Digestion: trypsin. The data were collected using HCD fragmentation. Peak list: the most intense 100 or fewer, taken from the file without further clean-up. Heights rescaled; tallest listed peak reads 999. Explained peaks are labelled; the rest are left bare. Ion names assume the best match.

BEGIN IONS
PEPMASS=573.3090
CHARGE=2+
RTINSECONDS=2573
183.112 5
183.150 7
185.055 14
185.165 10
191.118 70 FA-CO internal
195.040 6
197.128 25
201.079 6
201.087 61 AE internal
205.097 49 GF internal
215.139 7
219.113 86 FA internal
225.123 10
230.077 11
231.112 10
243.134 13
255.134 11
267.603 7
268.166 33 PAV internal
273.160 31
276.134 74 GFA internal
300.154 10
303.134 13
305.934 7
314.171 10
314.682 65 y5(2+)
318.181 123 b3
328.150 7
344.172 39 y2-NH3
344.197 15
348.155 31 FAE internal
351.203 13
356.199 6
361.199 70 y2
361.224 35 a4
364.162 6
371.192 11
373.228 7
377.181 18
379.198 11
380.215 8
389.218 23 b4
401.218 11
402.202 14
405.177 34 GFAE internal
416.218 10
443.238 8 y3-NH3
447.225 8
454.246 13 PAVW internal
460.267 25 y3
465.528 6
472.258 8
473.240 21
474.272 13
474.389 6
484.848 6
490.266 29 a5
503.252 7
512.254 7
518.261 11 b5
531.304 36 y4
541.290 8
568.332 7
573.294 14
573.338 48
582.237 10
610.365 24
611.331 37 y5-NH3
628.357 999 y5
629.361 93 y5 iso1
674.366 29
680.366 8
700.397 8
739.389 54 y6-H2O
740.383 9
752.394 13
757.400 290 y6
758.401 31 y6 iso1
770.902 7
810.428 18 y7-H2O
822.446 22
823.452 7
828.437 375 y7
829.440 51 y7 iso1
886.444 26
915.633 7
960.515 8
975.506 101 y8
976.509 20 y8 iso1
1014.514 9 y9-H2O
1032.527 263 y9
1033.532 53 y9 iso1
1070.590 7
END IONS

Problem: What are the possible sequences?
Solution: LGFAEPAVWR - high